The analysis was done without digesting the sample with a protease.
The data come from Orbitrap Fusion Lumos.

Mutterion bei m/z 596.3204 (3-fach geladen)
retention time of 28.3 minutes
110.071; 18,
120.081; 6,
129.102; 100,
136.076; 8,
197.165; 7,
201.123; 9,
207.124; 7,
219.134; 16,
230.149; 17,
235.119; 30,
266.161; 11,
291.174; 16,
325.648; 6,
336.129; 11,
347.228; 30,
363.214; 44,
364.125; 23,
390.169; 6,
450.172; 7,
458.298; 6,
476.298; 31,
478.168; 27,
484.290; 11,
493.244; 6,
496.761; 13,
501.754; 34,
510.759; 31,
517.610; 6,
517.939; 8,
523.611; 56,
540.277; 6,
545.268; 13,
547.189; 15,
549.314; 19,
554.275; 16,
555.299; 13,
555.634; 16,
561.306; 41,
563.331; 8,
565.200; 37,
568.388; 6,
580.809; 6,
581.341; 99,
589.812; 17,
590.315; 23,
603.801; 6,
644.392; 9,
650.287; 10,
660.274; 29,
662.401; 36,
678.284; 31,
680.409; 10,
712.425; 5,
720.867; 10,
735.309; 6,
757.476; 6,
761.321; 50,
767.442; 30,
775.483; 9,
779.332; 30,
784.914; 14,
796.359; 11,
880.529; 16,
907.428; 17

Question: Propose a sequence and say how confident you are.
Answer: [-17.0265]-QDHNSITKLSVPHKLS
Estimated probability: 99%

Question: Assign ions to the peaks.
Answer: [(581.341, "y5"), (761.321, "b7-H2O"), (363.214, "internal PHK"), (565.200, "b5"), (662.401, "y6-H2O"), (501.754, "b9-H2O(2+)"), (476.298, "internal PHKL"), (510.759, "b9(2+)"), (678.284, "b6"), (347.228, "y3"), (767.442, "y7"), (235.119, "internal PH"), (779.332, "b7"), (660.274, "b6-H2O"), (478.168, "b4"), (364.125, "b3"), (590.315, "precursor-H2O(3+)"), (110.071, "imm H"), (230.149, "internal TK"), (907.428, "b8"), (880.529, "y8"), (554.275, "b10(2+)"), (219.134, "y2"), (291.174, "y5(2+)"), (547.189, "b5-H2O"), (784.914, "b14(2+)"), (545.268, "b10-H2O(2+)"), (266.161, "internal HK"), (484.290, "y4"), (336.129, "a3"), (680.409, "y6"), (720.867, "b13(2+)"), (650.287, "a6"), (201.123, "y2-H2O"), (563.331, "y5-H2O"), (207.124, "internal PH-CO"), (450.172, "a4"), (390.169, "b7(2+)")]

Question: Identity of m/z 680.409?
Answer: The signal at m/z 680.409 corresponds to y6, namely the last 6 residues (VPHKLS), charge 1+.

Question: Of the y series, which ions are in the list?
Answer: y2, y3, y4, y5, y6, y7 and y8.

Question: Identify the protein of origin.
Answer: Uncharacterized protein LOC103510254 isoform X3 (LOC103510254, A0A3Q0IV52), residues 27 to 42.